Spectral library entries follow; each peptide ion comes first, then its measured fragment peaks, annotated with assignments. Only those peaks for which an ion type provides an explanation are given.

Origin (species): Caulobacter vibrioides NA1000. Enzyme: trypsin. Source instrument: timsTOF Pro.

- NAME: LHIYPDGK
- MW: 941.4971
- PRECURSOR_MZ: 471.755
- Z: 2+
m/z	RA	ion
204.132	50	y2
223.154	82	a2
251.149	381	b2
261.122	17	int YP
270.108	16	int PDG
277.153	32	int IY
301.147	38	y3-H2O
319.161	73	y3
364.234	199	b3
376.152	37	int YPD
398.201	117	y4-H2O
414.212	91	int HIY
415.211	1000	y7 2+
433.172	16	int YPDG
499.301	18	a4
527.295	94	b4
561.266	88	y5-H2O
579.277	510	y5
674.345	16	y6-H2O
692.361	386	y6
739.371	62	b6
796.409	48	b7
829.421	512	y7
942.502	204	parent
END
Reliability: 99%

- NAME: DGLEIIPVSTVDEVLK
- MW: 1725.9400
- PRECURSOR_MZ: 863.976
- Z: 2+
m/z	RA	ion
243.133	50	int LE
258.144	20	a3
286.140	95	b3
356.216	51	int LEI
387.189	52	a4
397.171	34	b4-H2O
413.237	36	int GLEI
415.183	655	b4
484.274	48	int PVSTV
488.309	42	y4
500.271	209	a5
510.253	128	b5-H2O
528.267	739	b5
543.808	49	y10 2+
599.307	18	int PVSTVD
603.335	27	y5
613.355	140	a6
623.333	37	b6-H2O
641.350	306	b6
803.455	22	y7
854.982	21	parent-H2O 2+
890.481	64	y8
989.555	51	y9
1086.604	1000	y10
1199.684	138	y11
1312.778	46	y12
END
Reliability: 99%